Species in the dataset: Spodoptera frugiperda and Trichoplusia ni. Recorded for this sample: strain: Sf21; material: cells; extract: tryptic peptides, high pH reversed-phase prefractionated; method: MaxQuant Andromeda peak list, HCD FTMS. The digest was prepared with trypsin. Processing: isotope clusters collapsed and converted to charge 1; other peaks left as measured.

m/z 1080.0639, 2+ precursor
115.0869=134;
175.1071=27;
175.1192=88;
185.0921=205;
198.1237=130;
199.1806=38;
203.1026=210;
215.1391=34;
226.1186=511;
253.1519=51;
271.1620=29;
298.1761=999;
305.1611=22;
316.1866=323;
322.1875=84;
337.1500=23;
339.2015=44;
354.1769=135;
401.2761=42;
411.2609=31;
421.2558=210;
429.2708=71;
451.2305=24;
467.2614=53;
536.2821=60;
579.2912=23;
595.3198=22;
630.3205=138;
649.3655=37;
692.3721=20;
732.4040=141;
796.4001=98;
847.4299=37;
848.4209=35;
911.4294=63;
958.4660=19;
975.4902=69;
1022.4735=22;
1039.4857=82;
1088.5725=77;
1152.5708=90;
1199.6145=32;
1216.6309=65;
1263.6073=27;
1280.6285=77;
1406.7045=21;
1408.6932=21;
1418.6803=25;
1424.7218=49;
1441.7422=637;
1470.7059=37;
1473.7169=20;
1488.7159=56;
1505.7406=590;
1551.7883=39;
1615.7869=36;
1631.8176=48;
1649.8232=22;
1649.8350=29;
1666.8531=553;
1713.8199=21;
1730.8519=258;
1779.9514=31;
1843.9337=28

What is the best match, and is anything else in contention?
TTILPQPQQLQDM[Oxidation]LDVFR, 0.99

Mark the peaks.
ion	m/z
b3-H2O	298.1761
y12-CH4SO	1441.7422
y12	1505.7406
y14-CH4SO	1666.8531
internal-PQ	226.1186
b3	316.1866
y14	1730.8519
y3	421.2558
b2	203.1026
b2-H2O	185.0921
y6-CH4SO	732.4040
internal-QPQ	354.1769
internal-PQ-CO	198.1237
y6	796.4001
y9	1152.5708
y1	175.1192
y2	322.1875
y8	1039.4857
y9-CH4SO	1088.5725
y10	1280.6285
b4	429.2708
y8-CH4SO	975.4902
y10-CH4SO	1216.6309
y7	911.4294
y4	536.2821
y12-NH3	1488.7159
internal-PQQL	467.2614
internal-LPQ	339.2015
a4	401.2761
y5	649.3655
y7-CH4SO	847.4299
y13-H2O	1615.7869
internal-TI	215.1391
b4-H2O	411.2609
y15	1843.9337
y10-NH3	1263.6073
a2	175.1071
internal-PQPQ	451.2305
internal-PQPQQ	579.2912
internal-PQQLQ	595.3198
y2-NH3	305.1611
y14-NH3	1713.8199
y11	1408.6932
internal-PQPQQL	692.3721